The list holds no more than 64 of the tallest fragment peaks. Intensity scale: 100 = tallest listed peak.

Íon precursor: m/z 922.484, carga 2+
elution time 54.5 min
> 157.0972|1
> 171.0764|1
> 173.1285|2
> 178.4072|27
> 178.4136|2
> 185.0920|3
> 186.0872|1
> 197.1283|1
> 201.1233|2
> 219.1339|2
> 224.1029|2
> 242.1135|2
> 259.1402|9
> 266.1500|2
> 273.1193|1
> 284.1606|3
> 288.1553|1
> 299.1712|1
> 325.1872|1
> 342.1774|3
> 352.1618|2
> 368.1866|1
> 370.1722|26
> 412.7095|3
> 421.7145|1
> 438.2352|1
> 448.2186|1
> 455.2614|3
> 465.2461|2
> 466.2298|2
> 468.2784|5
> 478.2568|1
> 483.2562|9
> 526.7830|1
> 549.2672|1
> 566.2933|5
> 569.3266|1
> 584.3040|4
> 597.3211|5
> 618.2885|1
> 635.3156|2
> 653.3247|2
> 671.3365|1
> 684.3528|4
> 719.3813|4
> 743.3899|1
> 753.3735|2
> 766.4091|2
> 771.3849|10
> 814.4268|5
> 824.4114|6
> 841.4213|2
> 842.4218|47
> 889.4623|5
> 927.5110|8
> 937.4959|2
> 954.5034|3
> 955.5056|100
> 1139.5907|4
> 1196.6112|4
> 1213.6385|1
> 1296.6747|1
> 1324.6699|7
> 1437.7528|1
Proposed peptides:
1) (+304.21)-YESSALPSGQLTSLS | 99%
Formula: C74[13C]7H131N17[15N]2O29; Matched intensity: 74%; Cleavages seen: 11 of 14; Protein match: Heat shock protein 75 kDa, mitochondrial (TRAP1, Q12931)
Marked peaks:
ion	m/z
int. PS-CO	157.0972
int. PS	185.0920
int. GQ	186.0872
y2-H2O	201.1233
y2	219.1339
int. PSG-H2O	224.1029
int. PSG	242.1135
int. SGQ	273.1193
y3-H2O	288.1553
int. GQL	299.1712
int. PSGQ	370.1722
b1	468.2784
int. PSGQL	483.2562
a2	569.3266
int. PSGQLT	584.3040
b2	597.3211
b3	684.3528
a4	743.3899
b4-H2O	753.3735
b4	771.3849
a5	814.4268
b5-H2O	824.4114
b5	842.4218
y9	889.4623
a6	927.5110
b6-H2O	937.4959
b6	955.5056
b8	1139.5907
b9	1196.6112
a10	1296.6747
b10	1324.6699
b11	1437.7528

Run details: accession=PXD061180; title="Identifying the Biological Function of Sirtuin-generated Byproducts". The biological source of the sample is Homo sapiens. Sample conditions: strain: HCT116; material: cell lysate; extract: soluble fraction after 48-58 °C heat gradient; multiplexed treatments: water control, O-acetyl-ADP-ribose, ADP-ribose, nicotinamide, NAD, AMP (1 mM each). Enzymatic digestion was performed using trypsin. Instrument: Orbitrap Fusion Lumos (fragmentation by HCD).